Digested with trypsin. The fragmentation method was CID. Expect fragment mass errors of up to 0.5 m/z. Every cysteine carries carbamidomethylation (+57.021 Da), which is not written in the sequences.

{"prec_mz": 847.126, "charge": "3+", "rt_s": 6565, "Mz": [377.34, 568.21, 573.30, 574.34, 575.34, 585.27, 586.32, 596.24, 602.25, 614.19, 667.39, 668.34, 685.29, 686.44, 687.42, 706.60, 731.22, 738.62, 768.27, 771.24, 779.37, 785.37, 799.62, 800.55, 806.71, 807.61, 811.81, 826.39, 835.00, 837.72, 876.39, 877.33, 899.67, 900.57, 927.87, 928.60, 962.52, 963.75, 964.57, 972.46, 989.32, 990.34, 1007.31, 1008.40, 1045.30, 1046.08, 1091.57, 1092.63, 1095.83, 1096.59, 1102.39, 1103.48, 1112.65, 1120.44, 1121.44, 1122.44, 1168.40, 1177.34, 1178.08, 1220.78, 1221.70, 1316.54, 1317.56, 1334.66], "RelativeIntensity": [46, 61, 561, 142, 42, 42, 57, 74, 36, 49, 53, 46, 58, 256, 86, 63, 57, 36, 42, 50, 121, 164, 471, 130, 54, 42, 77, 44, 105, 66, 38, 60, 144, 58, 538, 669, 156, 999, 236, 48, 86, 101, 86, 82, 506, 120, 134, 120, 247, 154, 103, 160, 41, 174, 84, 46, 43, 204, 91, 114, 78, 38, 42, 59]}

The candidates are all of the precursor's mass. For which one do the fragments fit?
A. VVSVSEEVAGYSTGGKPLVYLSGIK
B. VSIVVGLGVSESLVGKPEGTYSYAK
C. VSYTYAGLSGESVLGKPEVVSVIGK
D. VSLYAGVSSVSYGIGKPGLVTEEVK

C.

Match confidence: 0.99
Peak identities:
602.25,y6
1112.65,y11
706.60,y14^2 +SVL
771.24,y15^2 +E
799.62,y16^2 +G
899.67,y18^2 +LS
963.75,y20^2 +AG
1045.30,y21^2 +Y
1095.83,y22^2 +T
1177.34,y23^2 +Y
785.37,y23^3
1220.78,y24^2 +S
614.19,b5
685.29,b6 +A
585.27,y6-NH3
596.24,b5-H2O
667.39,b6-H2O
586.32,a5
927.87,y19^2 or y9